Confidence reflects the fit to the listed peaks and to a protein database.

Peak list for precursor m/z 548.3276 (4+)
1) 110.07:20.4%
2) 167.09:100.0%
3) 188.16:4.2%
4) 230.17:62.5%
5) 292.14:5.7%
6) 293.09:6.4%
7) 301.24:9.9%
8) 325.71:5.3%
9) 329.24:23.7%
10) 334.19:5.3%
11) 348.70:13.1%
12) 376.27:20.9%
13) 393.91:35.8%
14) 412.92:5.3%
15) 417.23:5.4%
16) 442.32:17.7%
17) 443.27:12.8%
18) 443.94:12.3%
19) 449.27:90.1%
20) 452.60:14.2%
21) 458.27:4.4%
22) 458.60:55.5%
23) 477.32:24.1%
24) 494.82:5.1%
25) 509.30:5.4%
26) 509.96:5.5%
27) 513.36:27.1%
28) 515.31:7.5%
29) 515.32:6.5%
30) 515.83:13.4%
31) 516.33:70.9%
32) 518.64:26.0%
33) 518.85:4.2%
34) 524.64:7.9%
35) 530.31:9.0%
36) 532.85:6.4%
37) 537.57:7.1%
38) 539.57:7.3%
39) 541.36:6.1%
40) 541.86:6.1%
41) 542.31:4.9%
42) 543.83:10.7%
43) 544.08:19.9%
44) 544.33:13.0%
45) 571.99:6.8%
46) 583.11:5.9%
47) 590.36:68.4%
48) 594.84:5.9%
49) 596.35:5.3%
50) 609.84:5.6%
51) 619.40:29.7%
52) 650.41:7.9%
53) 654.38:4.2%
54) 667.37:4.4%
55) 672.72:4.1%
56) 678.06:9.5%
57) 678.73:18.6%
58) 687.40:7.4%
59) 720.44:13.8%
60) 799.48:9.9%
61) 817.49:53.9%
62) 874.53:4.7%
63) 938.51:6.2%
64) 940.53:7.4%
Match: (tmt)-VIAHGK(tmt)DH(cam)PTAATK(tmt)
Chance of being right: 90%
Matched intensity: 52%
Neutral mass: 2189.281 Da
Residues the ladder does not order: G5-K6
Peak identities: 376.27 y1, 477.32 y2, 619.40 y4, 720.44 y5, 817.49 y6, 329.24 b1, 442.32 b2, 513.36 b3, 650.41 b4, 325.71 b4++, 532.85 b6++, 590.36 b7++, 393.91 b7+++, 687.40 b8++, 458.60 b8+++, 524.64 b10+++, 571.99 b12+++, 799.48 y6-H2O, 301.24 a1, 543.83 p-H2O++++, 544.08 p-NH3++++, 292.14 int. H(cam)P, 530.31 int. GK(tmt)D, 667.37 int. K(tmt)DH(cam), 110.07 imm(H), 230.17 intact tag, 544.33 p-NH3++++ isotope

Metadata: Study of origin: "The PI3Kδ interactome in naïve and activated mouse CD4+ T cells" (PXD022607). Source species: Mus musculus. Sample details: material: CD4+ T cell blasts; extract: streptavidin affinity purification; mixed: p110δ-AviTag vs control pull-down, unstimulated vs TCR-stimulated. Cleavage enzyme: trypsin. MS/MS on Q Exactive Plus, fragmentation by HCD.